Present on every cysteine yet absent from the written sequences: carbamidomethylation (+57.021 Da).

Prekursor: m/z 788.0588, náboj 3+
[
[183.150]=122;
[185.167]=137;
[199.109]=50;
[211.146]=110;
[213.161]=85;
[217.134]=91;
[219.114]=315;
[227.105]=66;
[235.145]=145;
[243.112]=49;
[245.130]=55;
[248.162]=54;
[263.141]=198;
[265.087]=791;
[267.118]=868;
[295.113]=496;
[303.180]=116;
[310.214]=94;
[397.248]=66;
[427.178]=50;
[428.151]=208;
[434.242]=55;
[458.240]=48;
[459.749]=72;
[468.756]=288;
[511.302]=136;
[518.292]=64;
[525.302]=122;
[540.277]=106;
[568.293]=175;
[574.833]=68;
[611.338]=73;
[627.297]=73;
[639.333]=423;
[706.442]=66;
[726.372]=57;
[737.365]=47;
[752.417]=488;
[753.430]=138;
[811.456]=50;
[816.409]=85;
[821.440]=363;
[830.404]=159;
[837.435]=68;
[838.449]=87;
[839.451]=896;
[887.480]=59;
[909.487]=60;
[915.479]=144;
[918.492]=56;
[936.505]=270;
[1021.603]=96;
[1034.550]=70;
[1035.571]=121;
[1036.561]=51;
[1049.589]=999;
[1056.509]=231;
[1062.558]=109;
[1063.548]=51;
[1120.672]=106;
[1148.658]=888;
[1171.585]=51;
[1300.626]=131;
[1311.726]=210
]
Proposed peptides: {"GRFEPTQVFPFPEPLSDDQR": "high"}
Precursor mass error: +6.6 ppm; Cleavages seen: 7 of 19; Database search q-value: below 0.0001; Protein: Very long-chain specific acyl-CoA dehydrogenase, mitochondrial (A0A8R2LU12); Protein positions: 54-73; Organism: Bombyx mori; Neutral mass: 2361.155 Da; Order not shown by the fragments: G1-Q7, P10-F11, P12-E13, P14-S16, Q19-R20
Explained peaks:
y4^2 267.118
y2 303.180
b8^2 458.240
b7 816.409
y7 830.404
a8 887.480
b8 915.479
a9 1034.550
y9 1056.509
b9 1062.558
y11 1300.626

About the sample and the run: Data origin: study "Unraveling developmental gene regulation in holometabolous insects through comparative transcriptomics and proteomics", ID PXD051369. The sample was taken from Bombyx mori. Experimental condition: material: whole animal; time: egg, freshly laid (white); stage: egg. Cleavage enzyme: trypsin. Mass spectrometer Orbitrap Exploris 480, fragmentation HCD.